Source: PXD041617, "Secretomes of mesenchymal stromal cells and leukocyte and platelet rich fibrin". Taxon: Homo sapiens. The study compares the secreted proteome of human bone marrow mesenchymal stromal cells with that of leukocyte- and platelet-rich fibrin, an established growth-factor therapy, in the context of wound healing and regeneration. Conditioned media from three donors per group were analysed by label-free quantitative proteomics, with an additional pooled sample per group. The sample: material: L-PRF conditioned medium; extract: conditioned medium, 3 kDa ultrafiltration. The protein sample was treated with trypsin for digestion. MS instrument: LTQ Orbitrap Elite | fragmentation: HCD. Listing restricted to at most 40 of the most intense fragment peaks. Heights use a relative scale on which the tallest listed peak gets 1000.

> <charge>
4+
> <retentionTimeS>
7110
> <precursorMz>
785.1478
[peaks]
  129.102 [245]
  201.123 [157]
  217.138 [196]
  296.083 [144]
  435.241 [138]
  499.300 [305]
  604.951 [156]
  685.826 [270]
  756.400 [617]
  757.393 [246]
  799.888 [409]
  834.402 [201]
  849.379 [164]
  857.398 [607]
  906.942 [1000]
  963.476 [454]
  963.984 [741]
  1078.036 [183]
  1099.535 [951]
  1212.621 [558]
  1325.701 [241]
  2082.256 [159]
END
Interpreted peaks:
685.826  y11^2
799.888  y13^2 +LD
857.398  y14^2 +D
906.942  y15^2 +V
604.951  y15^3
963.476  y16^2 +L
499.300  b4
756.400  b6 +QE
435.241  b7^2 +L
1099.535  b9 +DD
1212.621  b10 +L
1325.701  b11 +L
129.102  y1-H2O
963.984  y16^2 iso1
Proposed peptide: TRLQQELDDLLVDLDHQRQSAC[Carbamidomethyl]NLEK (strong, 90%)
Chemical formula: C130H217N41O47S | Calculated monoisotopic mass: 3136.5571 Da | Intensity explained: 82% | Cleavages seen: 9 of 25 | From protein: Myosin-9 (MYH9, P35579) | Location: 1416-1441 | Protein's organism: Homo sapiens | Measured neutral mass: 3136.562 Da